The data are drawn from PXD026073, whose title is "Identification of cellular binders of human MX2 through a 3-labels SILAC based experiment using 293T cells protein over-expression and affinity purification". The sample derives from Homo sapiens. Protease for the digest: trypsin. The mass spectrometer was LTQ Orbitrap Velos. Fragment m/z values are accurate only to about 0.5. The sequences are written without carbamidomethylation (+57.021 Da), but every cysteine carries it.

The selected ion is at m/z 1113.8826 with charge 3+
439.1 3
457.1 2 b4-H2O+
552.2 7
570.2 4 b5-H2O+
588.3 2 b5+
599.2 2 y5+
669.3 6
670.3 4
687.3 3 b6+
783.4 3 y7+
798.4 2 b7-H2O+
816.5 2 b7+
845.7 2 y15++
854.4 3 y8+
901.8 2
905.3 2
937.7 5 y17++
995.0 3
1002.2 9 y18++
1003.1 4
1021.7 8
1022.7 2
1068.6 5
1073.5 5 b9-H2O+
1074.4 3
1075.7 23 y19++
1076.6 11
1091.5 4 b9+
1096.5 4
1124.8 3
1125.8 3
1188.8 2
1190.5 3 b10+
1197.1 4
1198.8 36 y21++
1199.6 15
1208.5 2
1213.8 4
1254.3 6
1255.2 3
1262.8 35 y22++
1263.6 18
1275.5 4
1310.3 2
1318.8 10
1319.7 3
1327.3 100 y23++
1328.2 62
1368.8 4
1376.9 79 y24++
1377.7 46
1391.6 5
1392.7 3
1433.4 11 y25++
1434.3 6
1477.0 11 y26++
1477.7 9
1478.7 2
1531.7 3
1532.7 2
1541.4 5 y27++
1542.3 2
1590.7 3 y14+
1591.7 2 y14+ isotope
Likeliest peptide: EEESLVEQFVFEALVIYMESLALAHADEK - 99%
Elemental formula: C151H231N33O50S; Precursor error: -0.3 ppm; Share of listed intensity explained: 55%; Bonds covered: 16 of 28; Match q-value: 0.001; From protein: DNA-dependent protein kinase catalytic subunit (PRKDC, P78527); Position in protein: 1091-1119; Precursor neutral mass: 3338.626 Da; Residues whose order the peaks leave open: A13-L14, I16-L21, L23-A24, H25-K29